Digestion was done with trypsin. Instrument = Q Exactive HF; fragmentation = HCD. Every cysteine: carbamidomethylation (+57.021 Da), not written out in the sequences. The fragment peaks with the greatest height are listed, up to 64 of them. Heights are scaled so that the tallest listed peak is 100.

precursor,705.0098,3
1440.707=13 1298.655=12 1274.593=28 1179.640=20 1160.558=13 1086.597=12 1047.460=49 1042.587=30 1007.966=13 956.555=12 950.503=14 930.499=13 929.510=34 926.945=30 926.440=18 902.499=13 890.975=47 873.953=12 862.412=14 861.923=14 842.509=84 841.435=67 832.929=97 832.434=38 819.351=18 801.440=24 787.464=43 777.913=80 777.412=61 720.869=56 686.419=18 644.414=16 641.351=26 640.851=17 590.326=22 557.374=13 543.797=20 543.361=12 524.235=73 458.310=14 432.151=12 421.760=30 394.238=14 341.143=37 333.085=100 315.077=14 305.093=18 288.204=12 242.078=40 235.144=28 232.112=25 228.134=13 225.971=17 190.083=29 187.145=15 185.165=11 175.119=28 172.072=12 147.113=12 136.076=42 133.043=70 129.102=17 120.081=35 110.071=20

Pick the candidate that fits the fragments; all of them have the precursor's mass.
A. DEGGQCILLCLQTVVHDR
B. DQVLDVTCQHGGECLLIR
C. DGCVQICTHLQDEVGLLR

Answer: C

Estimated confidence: almost certain, 99%
Annotated peaks:
  333.085 b3
  832.929 y14-17^2+
  777.913 y13^2+ 13C
  133.043 imm C(cam)
  841.435 y14^2+
  777.412 y13^2+
  720.869 y12^2+
  890.975 y15^2+
  832.434 y14-18^2+
  929.510 y8
  1042.587 y9
  175.119 y1
  641.351 y11^2+ 13C
  801.440 y7
  590.326 y10^2+
  1179.640 y10
  110.071 imm H
  305.093 a3
  819.351 b14-18^2+
  686.419 y6
  640.851 y11^2+
  458.310 y4
  315.077 b3-18
  557.374 y5
  228.134 int VQ
  1440.707 y12
  288.204 y2
  432.151 b4